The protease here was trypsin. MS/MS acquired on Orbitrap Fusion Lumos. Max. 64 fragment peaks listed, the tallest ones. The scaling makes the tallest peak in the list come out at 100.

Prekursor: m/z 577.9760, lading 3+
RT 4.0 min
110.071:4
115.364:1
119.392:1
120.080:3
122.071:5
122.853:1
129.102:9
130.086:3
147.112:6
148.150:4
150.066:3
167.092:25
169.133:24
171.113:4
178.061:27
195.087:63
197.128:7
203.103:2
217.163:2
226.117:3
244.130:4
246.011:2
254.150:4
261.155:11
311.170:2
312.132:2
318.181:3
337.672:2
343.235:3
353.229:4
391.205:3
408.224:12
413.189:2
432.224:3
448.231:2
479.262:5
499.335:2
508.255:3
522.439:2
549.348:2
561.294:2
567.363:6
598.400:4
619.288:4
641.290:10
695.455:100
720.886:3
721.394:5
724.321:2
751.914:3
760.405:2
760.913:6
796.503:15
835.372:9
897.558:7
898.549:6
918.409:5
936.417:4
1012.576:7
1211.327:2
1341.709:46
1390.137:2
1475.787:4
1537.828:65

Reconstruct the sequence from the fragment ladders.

Neutral mass 1730.906 Da (precursor m/z 577.9760, 3+).

y fragments, read from the C-terminus, starting with one water and one proton (19.018):
y1 147.112: +128.094 = K
y3 343.235: +196.123 = a gap (could be P + V, in either order)
y4 499.335: +156.100 = R
y5 598.400: +99.065 = V
y6 695.455: +97.055 = P
y7 796.503: +101.048 = T
y8 897.558: +101.055 = T
y9 1012.576: +115.018 = D
y(n) 1341.709: +329.133 = an unassigned stretch
y(n) 1537.828: +196.119 = a gap (could be P + V, in either order)
Whole peptide (MH+) minus the last y ion: 194.09 = a gap (could be G + H, in either order)

Reading the b ions from the N-terminus, with a proton (1.007) as the start:
b2 195.087: +194.080 = a gap (could be G + H, in either order)
b4 391.205: +196.118 = a gap (could be P + V, in either order)
b5 448.231: +57.026 = G
b(n) 619.288: +171.057 = a gap (could be G + N, in either order)
b(n) 835.372: +216.084 = a gap (could be D + T, or E + S, in either order)
b(n) 936.417: +101.045 = T

Joining the ladders at b 619.288 and y 1012.576: 101.06 = T

The steps fix [gap 194.080][gap 196.118]G[gap 171.057]TDTTPVR[gap 196.123]K, where a mass stands for residues that they leave open.

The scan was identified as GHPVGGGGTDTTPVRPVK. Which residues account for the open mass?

- GH: calculated 194.080, observed 194.080
- PV: calculated 196.121, observed 196.118
- GGG: calculated 171.064, observed 171.057
- PV: calculated 196.121, observed 196.123
Whole peptide: calculated 1730.906 Da, measured 1730.906.

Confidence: 99%
Assignments: 110.071 -> H immonium, 129.102 -> y1-H2O, 130.086 -> y1-NH3, 147.112 -> y1, 167.092 -> a2, 169.133 -> internal PV-CO, 195.087 -> b2, 197.128 -> internal PV, 203.103 -> internal TT, 254.150 -> internal PVG, 311.170 -> internal PVGG, 343.235 -> y3, 353.229 -> internal PVR, 391.205 -> b4, 448.231 -> b5, 499.335 -> y4, 549.348 -> internal PVRPV, 598.400 -> y5, 619.288 -> b8, 695.455 -> y6, 720.886 -> y15++, 721.394 -> y15++ M+1, 760.405 -> y16-H2O++, 760.913 -> y16-NH3++, 796.503 -> y7, 835.372 -> b10, 897.558 -> y8, 918.409 -> b11-H2O, 936.417 -> b11, 1012.576 -> y9, 1341.709 -> y14, 1537.828 -> y16